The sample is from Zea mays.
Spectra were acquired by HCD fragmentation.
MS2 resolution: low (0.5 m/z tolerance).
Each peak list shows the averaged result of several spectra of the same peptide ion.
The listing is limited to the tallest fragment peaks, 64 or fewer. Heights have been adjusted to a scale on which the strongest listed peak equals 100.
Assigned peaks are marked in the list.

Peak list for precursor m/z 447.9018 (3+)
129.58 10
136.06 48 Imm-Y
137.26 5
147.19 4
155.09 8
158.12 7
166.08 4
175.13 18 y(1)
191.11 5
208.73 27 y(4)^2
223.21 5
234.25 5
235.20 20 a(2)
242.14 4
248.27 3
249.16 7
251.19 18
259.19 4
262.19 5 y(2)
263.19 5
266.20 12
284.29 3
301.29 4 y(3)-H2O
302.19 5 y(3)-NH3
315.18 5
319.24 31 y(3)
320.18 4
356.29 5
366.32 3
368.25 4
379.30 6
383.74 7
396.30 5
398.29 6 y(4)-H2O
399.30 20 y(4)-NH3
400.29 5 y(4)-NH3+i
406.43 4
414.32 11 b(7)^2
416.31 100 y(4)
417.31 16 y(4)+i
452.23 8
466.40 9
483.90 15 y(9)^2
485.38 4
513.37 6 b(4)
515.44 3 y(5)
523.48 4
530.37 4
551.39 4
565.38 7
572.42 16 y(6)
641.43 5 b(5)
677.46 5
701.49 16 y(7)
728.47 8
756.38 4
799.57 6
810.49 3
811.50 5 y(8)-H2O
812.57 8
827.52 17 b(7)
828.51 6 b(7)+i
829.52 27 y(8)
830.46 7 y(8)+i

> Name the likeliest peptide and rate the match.
VYLHQEGVPGSR
P(correct): 99%
Not ruled out: none in contention